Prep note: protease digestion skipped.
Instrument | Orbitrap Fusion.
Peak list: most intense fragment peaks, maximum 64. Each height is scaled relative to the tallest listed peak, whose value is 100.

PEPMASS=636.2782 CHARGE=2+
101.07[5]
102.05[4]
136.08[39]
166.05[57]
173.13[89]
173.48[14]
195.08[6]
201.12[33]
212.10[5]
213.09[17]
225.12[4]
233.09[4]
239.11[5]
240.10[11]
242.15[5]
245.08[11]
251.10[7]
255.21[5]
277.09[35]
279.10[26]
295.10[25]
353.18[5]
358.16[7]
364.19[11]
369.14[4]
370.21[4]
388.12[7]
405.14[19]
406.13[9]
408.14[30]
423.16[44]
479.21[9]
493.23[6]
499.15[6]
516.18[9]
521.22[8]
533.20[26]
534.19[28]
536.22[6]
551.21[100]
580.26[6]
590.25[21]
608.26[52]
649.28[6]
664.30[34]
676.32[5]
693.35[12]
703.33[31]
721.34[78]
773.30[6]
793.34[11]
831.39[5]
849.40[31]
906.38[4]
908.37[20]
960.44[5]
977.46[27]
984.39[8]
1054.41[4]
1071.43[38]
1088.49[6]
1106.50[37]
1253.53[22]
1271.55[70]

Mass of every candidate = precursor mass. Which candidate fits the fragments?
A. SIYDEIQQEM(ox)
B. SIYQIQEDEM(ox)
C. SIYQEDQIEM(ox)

A

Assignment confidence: confident, 99%
Annotation: 101.07 -> Q immonium | 102.05 -> E immonium | 136.08 -> Y immonium | 166.05 -> y1 | 173.13 -> a2 | 201.12 -> b2 | 242.15 -> internal IQ | 245.08 -> internal DE | 251.10 -> internal YD-CO | 277.09 -> y2-H2O | 279.10 -> internal YD | 295.10 -> y2 | 358.16 -> internal DEI | 364.19 -> b3 | 370.21 -> internal IQQ | 405.14 -> y3-H2O | 406.13 -> y3-NH3 | 408.14 -> internal YDE | 423.16 -> y3 | 479.21 -> b4 | 521.22 -> internal IYDE | 533.20 -> y4-H2O | 534.19 -> y4-NH3 | 551.21 -> y4 | 580.26 -> a5 | 590.25 -> b5-H2O | 608.26 -> b5 | 664.30 -> y5 | 693.35 -> a6 | 703.33 -> b6-H2O | 721.34 -> b6 | 793.34 -> y6 | 831.39 -> b7-H2O | 849.40 -> b7 | 908.37 -> y7 | 977.46 -> b8 | 1054.41 -> y8-NH3 | 1071.43 -> y8 | 1088.49 -> b9-H2O | 1106.50 -> b9 | 1271.55 -> precursor